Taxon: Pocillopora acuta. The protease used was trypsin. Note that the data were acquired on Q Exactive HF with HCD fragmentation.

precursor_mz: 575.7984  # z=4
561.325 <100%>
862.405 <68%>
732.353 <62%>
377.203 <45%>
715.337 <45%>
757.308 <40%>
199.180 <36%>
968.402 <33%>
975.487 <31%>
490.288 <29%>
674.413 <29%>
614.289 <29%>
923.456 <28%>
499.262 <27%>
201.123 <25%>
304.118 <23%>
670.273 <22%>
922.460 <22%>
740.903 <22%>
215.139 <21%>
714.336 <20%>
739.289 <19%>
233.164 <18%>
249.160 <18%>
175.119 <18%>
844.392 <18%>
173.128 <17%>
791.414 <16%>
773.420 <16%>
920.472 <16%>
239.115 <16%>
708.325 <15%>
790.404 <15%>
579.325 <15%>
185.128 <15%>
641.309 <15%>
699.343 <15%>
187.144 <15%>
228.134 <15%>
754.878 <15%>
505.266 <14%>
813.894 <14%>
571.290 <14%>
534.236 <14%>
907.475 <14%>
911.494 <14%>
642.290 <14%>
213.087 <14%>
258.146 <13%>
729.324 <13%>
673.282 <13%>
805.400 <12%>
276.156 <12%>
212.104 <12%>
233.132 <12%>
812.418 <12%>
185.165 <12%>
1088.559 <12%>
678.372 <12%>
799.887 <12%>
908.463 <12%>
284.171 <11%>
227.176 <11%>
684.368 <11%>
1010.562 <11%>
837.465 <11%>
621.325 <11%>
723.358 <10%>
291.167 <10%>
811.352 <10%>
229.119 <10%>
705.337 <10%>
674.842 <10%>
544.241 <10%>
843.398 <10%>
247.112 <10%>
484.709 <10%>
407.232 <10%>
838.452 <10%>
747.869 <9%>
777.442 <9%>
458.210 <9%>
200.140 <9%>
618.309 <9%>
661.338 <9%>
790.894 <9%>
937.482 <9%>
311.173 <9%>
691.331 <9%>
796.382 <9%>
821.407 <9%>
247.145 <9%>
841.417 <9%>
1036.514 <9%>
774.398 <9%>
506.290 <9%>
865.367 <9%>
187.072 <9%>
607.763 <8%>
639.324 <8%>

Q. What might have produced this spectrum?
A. KYTIDGLEKDNADYIAITEK
Posterior probability: 99%

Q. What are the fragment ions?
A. 258.146 = y2-H2O, 276.156 = y2, 377.203 = y3, 490.288 = y4, 561.325 = y5, 571.290 = prec-H2O⁴⁺, 621.325 = b5, 639.324 = b11²⁺, 674.413 = y6, 674.842 = b12²⁺, 723.358 = b13-H2O²⁺, 732.353 = b13²⁺, 773.420 = b7-H2O, 774.398 = b7-NH3, 813.894 = b14²⁺, 837.465 = y7, 920.472 = b8

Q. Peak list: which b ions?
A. b5, b8, b11, b12, b13 and b14.

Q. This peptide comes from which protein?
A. Uncharacterized protein (pdam_00001018, A0A3M6T619, Pocillopora damicornis), residues 2276 to 2295.

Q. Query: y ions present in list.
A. y2, y3, y4, y5, y6 and y7.

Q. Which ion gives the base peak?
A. What appears at m/z 561.325 is y5, namely the last 5 residues (AITEK), charge 1+.